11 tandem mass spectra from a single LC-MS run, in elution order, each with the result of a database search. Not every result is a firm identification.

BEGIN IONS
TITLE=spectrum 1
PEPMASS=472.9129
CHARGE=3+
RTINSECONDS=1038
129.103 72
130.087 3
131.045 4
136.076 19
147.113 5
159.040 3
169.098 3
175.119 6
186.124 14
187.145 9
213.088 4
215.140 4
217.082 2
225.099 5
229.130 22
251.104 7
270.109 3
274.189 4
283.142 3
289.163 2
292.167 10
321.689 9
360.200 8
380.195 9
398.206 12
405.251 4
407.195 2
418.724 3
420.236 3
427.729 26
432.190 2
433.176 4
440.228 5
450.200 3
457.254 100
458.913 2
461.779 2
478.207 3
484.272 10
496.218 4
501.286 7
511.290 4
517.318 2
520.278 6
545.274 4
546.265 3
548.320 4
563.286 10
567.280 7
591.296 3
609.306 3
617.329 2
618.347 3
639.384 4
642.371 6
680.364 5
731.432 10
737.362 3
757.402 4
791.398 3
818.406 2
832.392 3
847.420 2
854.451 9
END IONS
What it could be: {"(+43.01)-DYKIPDGKPANR": "75%", "other": "25%"}
Peak assignments: 131.045 a1; 136.076 imm. Y; 159.040 b1; 169.098 internal PA; 175.119 y1; 186.124 internal GK; 213.088 internal PD; 229.130 y4(2+); 270.109 internal PDG; 283.142 internal PAN; 289.163 y2; 292.167 internal YK; 321.689 y6(2+); 360.200 y3; 398.206 internal PDGK; 405.251 internal YKI; 418.724 y8-18(2+); 420.236 y11(3+); 427.729 y8(2+); 432.190 b3-18; 433.176 b3-17; 440.228 y4-17; 450.200 b3; 457.254 y4; 484.272 y9(2+); 545.274 b4-18; 548.320 y10(2+); 563.286 b4; 642.371 y6; 757.402 y7; 832.392 b7; 854.451 y8

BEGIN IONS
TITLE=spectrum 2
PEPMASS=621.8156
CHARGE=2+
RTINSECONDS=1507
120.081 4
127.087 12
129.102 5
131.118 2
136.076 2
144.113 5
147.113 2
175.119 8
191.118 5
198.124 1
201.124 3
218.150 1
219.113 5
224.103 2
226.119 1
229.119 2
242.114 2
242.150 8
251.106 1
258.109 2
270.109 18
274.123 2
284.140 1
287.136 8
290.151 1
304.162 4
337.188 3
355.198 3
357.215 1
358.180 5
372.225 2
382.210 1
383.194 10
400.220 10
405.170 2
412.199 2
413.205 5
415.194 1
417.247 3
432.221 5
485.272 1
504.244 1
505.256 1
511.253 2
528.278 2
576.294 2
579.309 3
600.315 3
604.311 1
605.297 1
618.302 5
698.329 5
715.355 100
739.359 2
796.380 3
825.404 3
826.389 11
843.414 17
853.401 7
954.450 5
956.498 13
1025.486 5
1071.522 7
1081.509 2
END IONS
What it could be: {"(+43.01)-KDIQPWQER": "75%", "K(+43.01)DIQPWQER": "15%"}
Positional isomers that this scan does not fully resolve.
Protein match: Photosystem II CP43 reaction center protein (psbC, P56778)
Organism: Arabidopsis thaliana
Peak assignments for the first candidate: 144.113 a1; 175.119 y1; 198.124 internal QP-28; 201.124 internal DI-28; 226.119 internal QP; 229.119 internal DI; 242.150 internal IQ; 258.109 internal QE; 270.109 b2-17; 284.140 internal PW; 287.136 b2; 304.162 y2; 358.180 y5(2+); 372.225 a3; 382.210 b3-18; 383.194 b3-17; 400.220 b3; 412.199 internal QPW; 413.205 y6-18(2+); 415.194 y3-17; 432.221 y3; 511.253 b4-17; 528.278 b4; 618.302 y4; 698.329 y5-17; 715.355 y5; 825.404 y6-18; 826.389 y6-17; 843.414 y6; 956.498 y7; 1071.522 y8

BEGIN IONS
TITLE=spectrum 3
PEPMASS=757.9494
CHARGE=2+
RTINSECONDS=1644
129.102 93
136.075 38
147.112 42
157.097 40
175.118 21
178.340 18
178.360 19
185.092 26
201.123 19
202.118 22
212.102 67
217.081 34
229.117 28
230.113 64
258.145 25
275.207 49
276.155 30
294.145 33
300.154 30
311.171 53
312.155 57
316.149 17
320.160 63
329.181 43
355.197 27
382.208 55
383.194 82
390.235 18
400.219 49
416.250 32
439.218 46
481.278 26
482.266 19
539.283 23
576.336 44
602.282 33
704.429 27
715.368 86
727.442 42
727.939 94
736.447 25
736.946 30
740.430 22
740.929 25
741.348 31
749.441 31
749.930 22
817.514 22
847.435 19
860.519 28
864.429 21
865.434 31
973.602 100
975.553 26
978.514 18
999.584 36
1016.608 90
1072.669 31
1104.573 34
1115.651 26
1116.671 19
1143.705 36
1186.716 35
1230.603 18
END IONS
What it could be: {"QTVAVGVIK(+43.01)SVDKK": "65%", "other": "35%"}
Peak assignments: 129.102 y1-18; 147.112 y1; 202.118 a2; 212.102 b2-18; 230.113 b2; 275.207 y2; 311.171 b3-18; 312.155 b3-17; 329.181 b3; 382.208 b4-18; 383.194 b4-17; 390.235 y3; 400.219 b4; 481.278 b5-18; 539.283 b6-17; 576.336 y5; 749.441 precursor-17(2+); 860.519 y7; 999.584 y9-17; 1016.608 y9; 1186.716 y11

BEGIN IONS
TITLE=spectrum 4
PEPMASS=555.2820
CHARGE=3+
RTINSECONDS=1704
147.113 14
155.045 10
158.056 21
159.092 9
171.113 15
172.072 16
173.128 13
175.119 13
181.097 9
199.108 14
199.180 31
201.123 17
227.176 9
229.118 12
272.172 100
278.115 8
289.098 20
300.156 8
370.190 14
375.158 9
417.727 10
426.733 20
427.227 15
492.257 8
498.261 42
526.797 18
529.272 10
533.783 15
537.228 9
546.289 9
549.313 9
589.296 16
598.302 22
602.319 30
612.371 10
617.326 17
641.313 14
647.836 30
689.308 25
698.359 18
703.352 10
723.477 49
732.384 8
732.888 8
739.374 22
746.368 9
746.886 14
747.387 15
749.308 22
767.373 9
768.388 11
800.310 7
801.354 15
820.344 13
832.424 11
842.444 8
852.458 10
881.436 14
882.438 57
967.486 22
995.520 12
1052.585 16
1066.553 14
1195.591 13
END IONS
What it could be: {"GNPTVEVDIHTSN(-17.03)GIK": "70%", "other": "30%"}
Peak assignments: 147.113 y1; 155.045 b2-17; 172.072 b2; 199.108 y4-17(2+); 370.190 y7(2+); 417.727 y8-18(2+); 426.733 y8(2+); 498.261 y14(3+); 533.783 y10(2+); 589.296 y11-18(2+); 598.302 y11(2+); 602.319 y6; 641.313 internal PTVEVD; 647.836 y12(2+); 698.359 y13(2+); 739.374 y7; 746.886 y14(2+); 747.387 y14(2+)+i; 832.424 precursor(2+); 852.458 y8; 967.486 y9; 1066.553 y10; 1195.591 y11

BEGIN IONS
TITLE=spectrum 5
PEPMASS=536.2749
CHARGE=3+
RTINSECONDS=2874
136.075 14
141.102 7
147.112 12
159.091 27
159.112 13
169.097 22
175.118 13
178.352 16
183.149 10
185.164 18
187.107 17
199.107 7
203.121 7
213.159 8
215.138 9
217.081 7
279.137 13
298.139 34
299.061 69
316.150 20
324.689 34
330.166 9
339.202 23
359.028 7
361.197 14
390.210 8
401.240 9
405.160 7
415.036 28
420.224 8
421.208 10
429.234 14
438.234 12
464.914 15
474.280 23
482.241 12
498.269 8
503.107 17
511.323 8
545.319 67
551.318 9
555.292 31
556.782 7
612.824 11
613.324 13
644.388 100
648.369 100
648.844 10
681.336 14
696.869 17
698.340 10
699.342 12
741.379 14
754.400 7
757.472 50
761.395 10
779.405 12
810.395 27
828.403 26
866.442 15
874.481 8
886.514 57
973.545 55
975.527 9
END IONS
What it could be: {"MVPVAGWSMPIQYK": "75%", "other": "25%"}
Peak assignments: 136.075 imm. Y; 147.112 y1; 159.091 imm. W; 203.121 a2; 324.689 y5(2+); 339.202 internal PIQ; 390.210 y6(2+); 405.160 internal WSM; 420.224 y3-18; 421.208 y3-17; 438.234 y3; 498.269 b5; 551.318 y4; 555.292 b6; 648.369 y5; 741.379 b7; 779.405 y6; 810.395 b8-18; 828.403 b8; 866.442 y7

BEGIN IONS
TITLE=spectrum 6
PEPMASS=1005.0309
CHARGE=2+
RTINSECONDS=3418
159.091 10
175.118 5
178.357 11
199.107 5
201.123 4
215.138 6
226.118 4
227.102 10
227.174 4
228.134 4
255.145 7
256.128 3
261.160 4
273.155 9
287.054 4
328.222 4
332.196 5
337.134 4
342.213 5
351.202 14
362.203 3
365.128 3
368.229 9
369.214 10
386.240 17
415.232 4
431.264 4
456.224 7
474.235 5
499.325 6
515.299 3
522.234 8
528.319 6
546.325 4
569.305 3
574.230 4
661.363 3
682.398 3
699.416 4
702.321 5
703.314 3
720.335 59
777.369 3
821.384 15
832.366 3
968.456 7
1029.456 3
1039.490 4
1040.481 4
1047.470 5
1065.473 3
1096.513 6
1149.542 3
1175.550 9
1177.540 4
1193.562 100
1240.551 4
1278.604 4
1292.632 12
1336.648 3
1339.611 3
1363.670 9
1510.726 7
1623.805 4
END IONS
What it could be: {"K(+43.01)TILFAVPGAFTPTC(+57.02)SQK": "60%", "(+43.01)-KTILFAVPGAFTPTC(+57.02)SQK": "30%"}
Positional isomers that this scan does not fully resolve.
Protein match: Peroxiredoxin-2E, chloroplastic (PRXIIE, Q949U7)
Organism: Arabidopsis thaliana
Peak assignments for the first candidate: 199.107 internal TP; 215.138 internal TI; 226.118 internal PGA; 227.174 internal IL; 255.145 b2-18; 256.128 b2-17; 261.160 internal LF; 273.155 b2; 328.222 internal TIL; 332.196 internal LFA; 362.203 y3; 368.229 b3-18; 369.214 b3-17; 386.240 b3; 415.232 internal FAVP; 431.264 internal LFAV; 474.235 internal PGAFT; 499.325 b4; 522.234 y4; 574.230 internal PTC(+57.02)SQ; 699.416 b6-18; 702.321 y6-18; 703.314 y6-17; 720.335 y6; 821.384 y7; 968.456 y8; 1039.490 y9; 1096.513 y10; 1175.550 y11-18; 1193.562 y11; 1292.632 y12; 1363.670 y13; 1510.726 y14

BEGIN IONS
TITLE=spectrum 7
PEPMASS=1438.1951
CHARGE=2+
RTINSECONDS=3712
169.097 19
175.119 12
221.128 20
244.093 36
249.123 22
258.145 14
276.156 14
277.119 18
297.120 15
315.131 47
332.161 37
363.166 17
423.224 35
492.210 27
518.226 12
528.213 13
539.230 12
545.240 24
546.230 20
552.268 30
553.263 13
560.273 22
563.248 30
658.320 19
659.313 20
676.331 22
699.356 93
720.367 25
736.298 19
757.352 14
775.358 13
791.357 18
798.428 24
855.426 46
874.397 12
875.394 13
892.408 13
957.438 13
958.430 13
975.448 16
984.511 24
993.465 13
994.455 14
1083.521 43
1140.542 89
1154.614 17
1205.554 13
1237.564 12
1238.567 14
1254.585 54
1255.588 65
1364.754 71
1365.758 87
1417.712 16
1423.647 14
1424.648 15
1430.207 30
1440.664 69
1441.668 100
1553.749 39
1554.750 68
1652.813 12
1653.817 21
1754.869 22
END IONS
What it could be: {"TFNEALDTTQTVIWNGPMGVFEFEK via the M+1 peak": "99%"}
Explained intensity: 62%
Peak assignments: 221.128 a2; 244.093 internal NE; 249.123 b2; 258.145 y2-18; 276.156 y2; 277.119 internal FE; 297.120 internal NEA-18; 315.131 internal NEA; 363.166 b3; 423.224 y3; 492.210 b4; 545.240 b5-18; 552.268 y4; 563.248 b5; 658.320 b6-18; 676.331 b6; 791.357 b7; 855.426 y7; 874.397 b8-18; 875.394 b8-18+i; 892.408 b8; 975.448 b9-18; 1083.521 y9; 1140.542 y10; 1237.564 y11-17; 1238.567 y11-17+i; 1254.585 y11; 1255.588 y11+i; 1423.647 y12-17; 1424.648 y12-17+i; 1440.664 y12; 1441.668 y12+i; 1553.749 y13; 1554.750 y13+i; 1652.813 y14; 1653.817 y14+i

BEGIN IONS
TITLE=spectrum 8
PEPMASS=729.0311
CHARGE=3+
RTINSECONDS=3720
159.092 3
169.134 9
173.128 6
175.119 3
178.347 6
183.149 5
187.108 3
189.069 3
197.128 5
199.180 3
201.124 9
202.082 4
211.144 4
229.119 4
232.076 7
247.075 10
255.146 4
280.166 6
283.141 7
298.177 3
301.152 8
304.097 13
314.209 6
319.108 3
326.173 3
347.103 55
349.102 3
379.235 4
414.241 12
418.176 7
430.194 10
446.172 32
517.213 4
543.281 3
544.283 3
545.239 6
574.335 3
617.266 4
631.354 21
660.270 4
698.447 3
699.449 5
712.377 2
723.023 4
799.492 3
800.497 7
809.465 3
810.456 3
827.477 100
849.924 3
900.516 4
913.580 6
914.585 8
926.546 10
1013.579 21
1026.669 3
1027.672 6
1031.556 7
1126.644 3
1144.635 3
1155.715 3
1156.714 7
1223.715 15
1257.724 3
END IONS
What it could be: {"(+43.01)-GMDVVDMGNPLSVPVGGATLGR": "90%"}
Explained intensity: 71%
Protein match: ATP synthase subunit beta, chloroplastic (atpB, P19366)
Organism: Arabidopsis thaliana
Peak assignments: 169.134 internal VP-28; 173.128 internal LS-28; 175.119 y1; 183.149 internal PL-28; 187.108 internal SV; 189.069 internal MG; 197.128 internal VP; 201.124 internal LS; 211.144 internal PL; 232.076 b2; 247.075 internal MD; 280.166 internal PLS-18; 298.177 internal PLS; 304.097 internal DMG; 319.108 a3; 347.103 b3; 414.241 y9(2+); 418.176 a4; 446.172 b4; 545.239 b5; 574.335 y6; 631.354 y7; 660.270 b6; 723.023 precursor-18(3+); 809.465 y9-18; 810.456 y9-17; 827.477 y9; 926.546 y10; 1013.579 y11; 1223.715 y13

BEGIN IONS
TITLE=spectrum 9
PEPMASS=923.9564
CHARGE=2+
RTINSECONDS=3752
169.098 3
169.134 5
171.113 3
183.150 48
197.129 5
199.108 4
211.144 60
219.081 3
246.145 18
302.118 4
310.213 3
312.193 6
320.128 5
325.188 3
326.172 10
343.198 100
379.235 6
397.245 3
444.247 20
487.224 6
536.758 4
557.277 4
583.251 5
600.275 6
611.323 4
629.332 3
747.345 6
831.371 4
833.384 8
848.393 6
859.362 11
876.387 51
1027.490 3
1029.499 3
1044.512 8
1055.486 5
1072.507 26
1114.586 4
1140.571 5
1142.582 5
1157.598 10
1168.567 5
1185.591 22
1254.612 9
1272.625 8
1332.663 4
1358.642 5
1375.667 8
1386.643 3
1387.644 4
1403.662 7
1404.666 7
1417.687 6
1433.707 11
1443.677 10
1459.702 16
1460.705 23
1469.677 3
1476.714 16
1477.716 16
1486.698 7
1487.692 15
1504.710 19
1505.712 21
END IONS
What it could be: {"(+43.01)-GIDRDFEPVLSMTPLN": "35%", "other": "65%"}
Peak assignments: 169.134 internal PV-28; 171.113 internal TP-28; 183.150 internal PL-28; 197.129 internal PV; 199.108 internal TP; 211.144 internal PL; 219.081 internal SM; 246.145 y2; 302.118 internal SMT-18; 310.213 internal PVL; 312.193 internal TPL; 320.128 internal SMT; 325.188 y3-18; 326.172 y3-17; 343.198 y3; 397.245 internal PVLS; 444.247 y4; 487.224 b8(2+); 536.758 b9(2+); 557.277 y5-18; 583.251 b5-17; 600.275 b5; 629.332 internal PVLSMT; 747.345 b6; 848.393 a7; 859.362 b7-17; 876.387 b7; 1044.512 a9; 1055.486 b9-17; 1072.507 b9; 1157.598 a10; 1168.567 b10-17; 1185.591 b10; 1254.612 b11-18; 1272.625 b11; 1375.667 a12; 1386.643 b12-17; 1387.644 b12-17+i; 1403.662 b12; 1404.666 b12+i; 1476.714 a13; 1477.716 a13+i; 1486.698 b13-18; 1487.692 b13-17; 1504.710 b13; 1505.712 b13+i

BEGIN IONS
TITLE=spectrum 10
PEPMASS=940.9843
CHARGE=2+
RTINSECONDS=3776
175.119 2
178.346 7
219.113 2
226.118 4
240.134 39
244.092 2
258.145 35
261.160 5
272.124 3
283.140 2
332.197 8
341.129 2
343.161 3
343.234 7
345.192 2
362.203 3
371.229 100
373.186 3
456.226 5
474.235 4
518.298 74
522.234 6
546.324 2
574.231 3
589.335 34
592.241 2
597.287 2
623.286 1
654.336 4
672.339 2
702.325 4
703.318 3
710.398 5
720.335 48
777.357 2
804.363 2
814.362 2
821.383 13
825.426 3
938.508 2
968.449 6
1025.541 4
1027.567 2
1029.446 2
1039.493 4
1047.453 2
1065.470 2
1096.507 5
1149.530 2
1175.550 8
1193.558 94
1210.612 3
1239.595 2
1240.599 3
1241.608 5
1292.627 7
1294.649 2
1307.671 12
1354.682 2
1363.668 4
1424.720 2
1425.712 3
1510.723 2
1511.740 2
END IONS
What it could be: {"(+43.01)-TILFAVPGAFTPTC(+57.02)SQK": "90%"}
Explained intensity: 84%
Protein match: Peroxiredoxin-2E, chloroplastic (PRXIIE, Q949U7)
Organism: Arabidopsis thaliana
Peak assignments: 219.113 internal FA; 226.118 internal PGA; 240.134 b2-18; 258.145 b2; 261.160 internal LF; 332.197 internal LFA; 343.234 a3; 362.203 y3; 371.229 b3; 373.186 internal PGAF; 474.235 internal PGAFT; 518.298 b4; 522.234 y4; 574.231 internal PTC(+57.02)SQ; 589.335 b5; 597.287 y11(2+); 623.286 y5; 702.325 y6-18; 720.335 y6; 804.363 y7-17; 821.383 y7; 968.449 y8; 1039.493 y9; 1096.507 y10; 1175.550 y11-18; 1193.558 y11; 1292.627 y12; 1363.668 y13; 1510.723 y14

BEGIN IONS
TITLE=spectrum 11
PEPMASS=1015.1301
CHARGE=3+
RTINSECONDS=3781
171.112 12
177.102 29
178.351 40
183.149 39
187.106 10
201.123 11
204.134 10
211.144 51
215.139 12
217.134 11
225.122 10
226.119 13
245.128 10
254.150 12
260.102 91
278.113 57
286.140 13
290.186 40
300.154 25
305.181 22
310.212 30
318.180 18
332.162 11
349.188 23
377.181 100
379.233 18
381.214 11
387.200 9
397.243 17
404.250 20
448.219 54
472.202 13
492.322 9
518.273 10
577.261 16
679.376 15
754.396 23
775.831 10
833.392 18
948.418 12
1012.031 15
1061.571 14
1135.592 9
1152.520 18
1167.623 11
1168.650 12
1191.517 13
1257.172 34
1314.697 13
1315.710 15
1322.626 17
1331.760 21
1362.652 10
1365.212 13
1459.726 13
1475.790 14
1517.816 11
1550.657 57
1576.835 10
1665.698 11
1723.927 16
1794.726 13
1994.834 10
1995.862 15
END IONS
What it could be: {"(+43.01)-SFVAEYPIVSIEDPFDQDDWEHYAK": "90%"}
Explained intensity: 47%
Peak assignments: 201.123 y2-17; 260.102 b2-18; 278.113 b2; 300.154 internal VAE; 310.212 internal PIV; 318.180 internal FVA; 349.188 a3; 377.181 b3; 381.214 y3; 397.243 internal PIVS; 448.219 b4; 518.273 y4; 577.261 b5; 775.831 y12(2+); 833.392 y6; 948.418 y7; 1152.520 y19(2+); 1191.517 y9; 1550.657 y12; 1665.698 y13; 1794.726 y14; 1994.834 y16

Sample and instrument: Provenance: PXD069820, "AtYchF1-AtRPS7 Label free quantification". In terms of species, the sample is from Arabidopsis thaliana. Total protein from 11-day-old whole seedlings, chloroform-methanol precipitation, urea lysis, DTT/iodoacetamide, overnight tryptic digestion, C18 desalting; label-free LC-MS/MS on an Orbitrap Fusion Lumos. Sample conditions: material: whole seedlings; time: 11 days old. The peptides come from proteins digested with trypsin. Instrument: Orbitrap Fusion Lumos; fragmentation: HCD.